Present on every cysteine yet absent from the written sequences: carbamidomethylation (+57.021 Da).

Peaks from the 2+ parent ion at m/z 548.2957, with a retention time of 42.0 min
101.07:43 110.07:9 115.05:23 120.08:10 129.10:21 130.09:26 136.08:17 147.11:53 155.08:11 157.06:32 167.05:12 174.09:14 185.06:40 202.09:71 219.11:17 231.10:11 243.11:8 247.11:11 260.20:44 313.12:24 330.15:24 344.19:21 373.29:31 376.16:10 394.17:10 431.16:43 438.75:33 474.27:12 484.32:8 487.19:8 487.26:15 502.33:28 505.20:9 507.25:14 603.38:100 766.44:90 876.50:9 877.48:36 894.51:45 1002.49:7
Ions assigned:
y1 +K: 147.11
y2 +L: 260.20
y3 +L: 373.29
y4 +E: 502.33
y5 +T: 603.38
y6 +Y: 766.44
y7 +Q: 894.51
b2 +SN: 202.09
b3 +Q: 330.15
y1-H2O: 129.10
y1-NH3: 130.09
y4-H2O: 484.32
y7-H2O: 876.50
y7-NH3: 877.48
y7-H2O++: 438.75
b2-NH3: 185.06
b3-NH3: 313.12
a2: 174.09
internal TE: 231.10
internal NQ: 243.11
internal TEL: 344.19
internal YTE-H2O: 376.16
internal YTE: 394.17
internal YTEL: 507.25
imm(Q): 101.07
imm(Y): 136.08
Shortlist:
* SNQYTELLK: 99%
PTMs: none
Formula: C48H78N12O17
Calculated mass: 1094.5608 Da
Explained intensity: 79%
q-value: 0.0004
Observed mass: 1094.577 Da
Stretches of unproven order: S1-N2

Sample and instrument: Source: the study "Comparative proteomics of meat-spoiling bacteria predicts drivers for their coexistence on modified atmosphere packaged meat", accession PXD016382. Sample details: material: bacterial cells; medium: meat simulation medium; time: exponential growth phase. The peptides come from proteins digested with trypsin. MS2 spectra: HCD, acquired on Q Exactive HF-X.